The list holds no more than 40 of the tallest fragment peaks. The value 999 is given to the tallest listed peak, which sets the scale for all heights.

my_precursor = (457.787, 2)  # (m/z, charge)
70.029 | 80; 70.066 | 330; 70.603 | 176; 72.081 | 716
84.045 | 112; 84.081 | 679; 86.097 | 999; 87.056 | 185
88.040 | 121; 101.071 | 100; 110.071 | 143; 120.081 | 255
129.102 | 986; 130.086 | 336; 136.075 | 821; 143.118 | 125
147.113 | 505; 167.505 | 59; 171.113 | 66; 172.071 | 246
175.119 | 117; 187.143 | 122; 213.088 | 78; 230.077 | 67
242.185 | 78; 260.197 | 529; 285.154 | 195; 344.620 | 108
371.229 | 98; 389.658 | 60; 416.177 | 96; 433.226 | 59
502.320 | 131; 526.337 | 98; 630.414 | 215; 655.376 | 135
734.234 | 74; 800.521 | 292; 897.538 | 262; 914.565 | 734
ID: [Carbamidomethyl]-INKLEIK
Conf.: fairly high, 90%
PTMs: carbamidomethylation on the N-terminus
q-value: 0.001
Taxon: Flavobacterium johnsoniae
Observed mass: 913.559 Da
Matched peaks:
* 86.10 = immonium L/I
* 129.10 = y1-H2O
* 914.57 = prec
* 84.08 = immonium K-NH3
* 260.20 = y2
* 147.11 = y1
* 130.09 = y1-NH3
* 630.41 = y5
* 285.15 = b2
* 87.06 = immonium N
* 655.38 = b5
* 502.32 = y4
* 143.12 = a1
* 84.05 = immonium E-H2O
* 371.23 = y3-H2O
* 526.34 = b4
* 242.19 = y2-H2O
* 171.11 = b1

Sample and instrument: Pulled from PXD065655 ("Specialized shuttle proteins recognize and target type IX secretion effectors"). Sample: Flavobacterium johnsoniae. Conditions of this sample: strain: CJ1827 (streptomycin-resistant derivative of ATCC 17061); material: cell lysate; medium: Casitone Yeast Extract (CYE); extract: anti-GFP co-immunoprecipitation after DSSO cross-linking. Proteins were digested with trypsin. Instrument used: Q Exactive Plus. Fragment m/z values are singly charged equivalents where a charge could be assigned, and as recorded otherwise.